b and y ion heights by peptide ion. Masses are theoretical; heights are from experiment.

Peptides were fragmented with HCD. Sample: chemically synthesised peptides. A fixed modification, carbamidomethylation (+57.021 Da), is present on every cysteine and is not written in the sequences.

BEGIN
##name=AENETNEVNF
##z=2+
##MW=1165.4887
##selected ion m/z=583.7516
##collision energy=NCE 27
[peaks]
- 166.0863 <100> y1
- 201.0870 <5> b2
- 280.1292 <25> y2
- 315.1299 <3> b3
- 444.1725 <3> b4
- 545.2202 <5> b5
- 659.2631 <3> b6
- 788.3057 <20> b7
- 887.3741 <10> b8
- 966.4163 <2> y8
END

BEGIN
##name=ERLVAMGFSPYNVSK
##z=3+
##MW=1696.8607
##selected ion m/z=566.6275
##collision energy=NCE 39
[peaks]
- 147.1128 <47> y1
- 234.1448 <34> y2
- 286.1510 <15> b2
- 333.2133 <10> y3
- 354.1898 <35> y6 2+
- 397.7058 <5> y7 2+
- 399.2350 <10> b3
- 447.2562 <29> y4
- 498.3035 <22> b4
- 569.3406 <68> b5
- 610.3195 <33> y5
- 683.3347 <4> b12 2+
- 700.3810 <23> b6
- 707.3723 <59> y6
- 757.4025 <100> b7
- 794.4043 <22> y7
- 904.4709 <16> b8
- 941.4727 <4> y8
- 991.5030 <4> b9
- 998.4942 <6> y9
END

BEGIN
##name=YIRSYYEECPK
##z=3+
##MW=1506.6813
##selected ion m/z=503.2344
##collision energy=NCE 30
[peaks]
- 147.1128 <19> y1
- 217.1315 <2> b3 2+
- 244.1656 <79> y2
- 277.1547 <3> b2
- 404.1962 <29> y3
- 413.1760 <3> y6 2+
- 433.2558 <6> b3
- 520.2878 <21> b4
- 533.2388 <61> y4
- 616.2742 <74> y9 2+
- 662.2814 <90> y5
- 672.8163 <84> y10 2+
- 683.3511 <100> b5
- 825.3447 <33> y6
- 846.4145 <30> b6
- 975.4570 <8> b7
- 988.4081 <3> y7
- 1075.4401 <2> y8
END

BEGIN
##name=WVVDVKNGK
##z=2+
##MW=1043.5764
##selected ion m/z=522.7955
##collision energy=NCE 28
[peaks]
- 147.1128 <51> y1
- 286.1550 <33> b2
- 429.7558 <7> y8 2+
- 545.3406 <11> y5
- 660.3675 <23> y6
- 759.4359 <100> y7
- 858.5043 <18> y8
END

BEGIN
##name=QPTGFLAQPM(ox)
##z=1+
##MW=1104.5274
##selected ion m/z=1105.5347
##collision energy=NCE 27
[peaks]
- 166.0532 <10> y1
- 226.1186 <3> b2
- 263.1060 <96> y2
- 327.1663 <4> b3
- 384.1878 <1> b4
- 391.1646 <18> y3
- 462.2017 <5> y4
- 531.2562 <10> b5
- 575.2858 <5> y5
- 644.3402 <25> b6
- 715.3774 <48> b7
- 722.3542 <2> y6
- 779.3756 <2> y7
- 843.4359 <100> b8
- 880.4233 <2> y8
- 940.4887 <3> b9
- 977.4761 <4> y9
END

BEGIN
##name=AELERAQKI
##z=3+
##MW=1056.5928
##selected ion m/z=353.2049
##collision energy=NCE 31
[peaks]
- 132.1019 <39> y1
- 201.0870 <67> b2
- 260.1969 <37> y2
- 308.2005 <9> y5 2+
- 372.7218 <70> y6 2+
- 429.2638 <70> y7 2+
- 459.2926 <5> y4
- 493.7851 <13> y8 2+
- 744.4363 <100> y6
- 857.5203 <9> y7
END

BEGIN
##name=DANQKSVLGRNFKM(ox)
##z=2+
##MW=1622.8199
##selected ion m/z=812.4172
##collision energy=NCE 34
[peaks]
- 166.0532 <43> y1
- 187.0713 <46> b2
- 294.1482 <29> y2
- 301.1143 <72> b3
- 429.1729 <49> b4
- 441.2166 <11> y3
- 555.2595 <10> y4
- 557.2678 <13> b5
- 644.2998 <37> b6
- 662.3637 <15> y11 2+
- 665.8467 <16> b12 2+
- 711.3607 <16> y5
- 729.8942 <62> b13 2+
- 754.9037 <30> y13 2+
- 768.3821 <58> y6
- 881.4662 <53> y7
- 980.5346 <29> y8
- 1067.5667 <100> y9
- 1195.6616 <31> y10
END

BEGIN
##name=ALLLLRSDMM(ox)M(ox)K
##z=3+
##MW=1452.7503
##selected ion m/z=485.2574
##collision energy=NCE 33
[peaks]
- 147.1128 <14> y1
- 185.1284 <59> b2
- 221.0954 <6> y3 2+
- 294.1482 <12> y2
- 298.2125 <10> b3
- 441.1836 <2> y3
- 465.6957 <3> y7 2+
- 522.2377 <33> y8 2+
- 572.2241 <7> y4
- 578.7798 <62> y9 2+
- 580.8120 <1> b10 2+
- 635.3218 <100> y10 2+
- 691.8638 <7> y11 2+
- 774.2831 <2> y6
- 1043.4683 <2> y8
END

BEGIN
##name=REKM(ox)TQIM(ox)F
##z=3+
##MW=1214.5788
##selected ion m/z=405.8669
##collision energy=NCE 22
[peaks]
- 166.0863 <50> y1
- 286.1510 <2> b2
- 313.1216 <7> y2
- 395.6974 <28> b6 2+
- 414.2459 <3> b3
- 426.2057 <1> y3
- 452.2395 <100> b7 2+
- 525.7571 <44> b8 2+
- 561.2814 <2> b4
- 790.3876 <2> b6
END

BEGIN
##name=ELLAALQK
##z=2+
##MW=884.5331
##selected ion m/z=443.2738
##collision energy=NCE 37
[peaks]
- 147.1128 <30> y1
- 243.1339 <32> b2
- 275.1714 <61> y2
- 356.2180 <4> b3
- 388.2554 <47> y3
- 427.2551 <1> b4
- 459.2926 <67> y4
- 498.2922 <2> b5
- 530.3297 <100> y5
- 643.4138 <39> y6
- 756.4978 <1> y7
END

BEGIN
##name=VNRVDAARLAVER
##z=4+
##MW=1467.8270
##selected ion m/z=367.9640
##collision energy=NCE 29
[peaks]
- 175.1190 <5> y1
- 185.6135 <1> b3 2+
- 202.1186 <1> y3 2+
- 214.1186 <1> b2
- 235.1477 <1> b4 2+
- 237.6372 <1> y4 2+
- 292.6612 <1> b5 2+
- 294.1792 <1> y5 2+
- 304.1616 <1> y2
- 370.2197 <1> b3
- 372.2298 <1> y6 2+
- 403.2299 <2> y3
- 407.7483 <3> y7 2+
- 419.2458 <7> y11 3+
- 432.2457 <1> b12 3+
- 441.7488 <1> b8 2+
- 443.2669 <17> y8 2+
- 457.2601 <100> y12 3+
- 469.2881 <1> b4
- 474.2671 <2> y4
- 498.2909 <1> b9 2+
- 500.7803 <6> y9 2+
- 533.8094 <1> b10 2+
- 550.3146 <2> y10 2+
- 583.3436 <1> b11 2+
- 587.3511 <2> y5
- 655.3522 <1> b6
END

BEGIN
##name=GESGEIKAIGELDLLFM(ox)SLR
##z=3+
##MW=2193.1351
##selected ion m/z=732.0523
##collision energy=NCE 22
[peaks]
- 175.1190 <10> y1
- 187.0713 <12> b2
- 288.2030 <6> y2
- 335.1731 <8> y5 2+
- 375.2350 <17> y3
- 391.7151 <11> y6 2+
- 448.2571 <11> y7 2+
- 505.7706 <6> y8 2+
- 522.2704 <22> y4
- 536.2695 <14> b11 2+
- 562.3126 <4> y9 2+
- 592.8115 <10> b12 2+
- 650.3250 <79> b13 2+
- 669.3389 <100> y5
- 706.8670 <69> b14 2+
- 763.4091 <41> b15 2+
- 782.4229 <42> y6
- 836.9432 <9> b16 2+
- 885.4677 <11> b9
- 895.5070 <16> y7
- 910.4609 <11> b17 2+
- 1010.5190 <24> b19 2+
- 1010.5339 <24> y8
- 1071.5317 <14> b11
- 1184.6157 <5> b12
- 1299.6427 <11> b13
- 1412.7268 <7> b14
END

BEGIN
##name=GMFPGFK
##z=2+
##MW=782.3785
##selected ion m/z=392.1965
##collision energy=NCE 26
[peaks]
- 147.1128 <8> y1
- 189.0692 <26> b2
- 224.6314 <8> y4 2+
- 294.1812 <11> y2
- 298.1656 <14> y5 2+
- 336.1376 <1> b3
- 351.2027 <18> y3
- 363.6858 <1> y6 2+
- 448.2554 <100> y4
- 595.3239 <93> y5
- 726.3643 <1> y6
END

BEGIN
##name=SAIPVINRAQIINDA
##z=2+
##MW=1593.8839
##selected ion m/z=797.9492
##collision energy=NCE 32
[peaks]
- 159.0764 <19> b2
- 205.0819 <13> y2
- 272.1605 <16> b3
- 319.1248 <29> y3
- 432.2089 <11> y4
- 545.2930 <6> y5
- 662.3726 <4> y12 2+
- 753.4254 <7> b14 2+
- 900.4897 <4> y8
- 1014.5327 <22> y9
- 1050.6055 <20> b10
- 1127.6167 <25> y10
- 1163.6896 <21> b11
- 1226.6852 <10> y11
- 1276.7736 <12> b12
- 1323.7379 <100> y12
END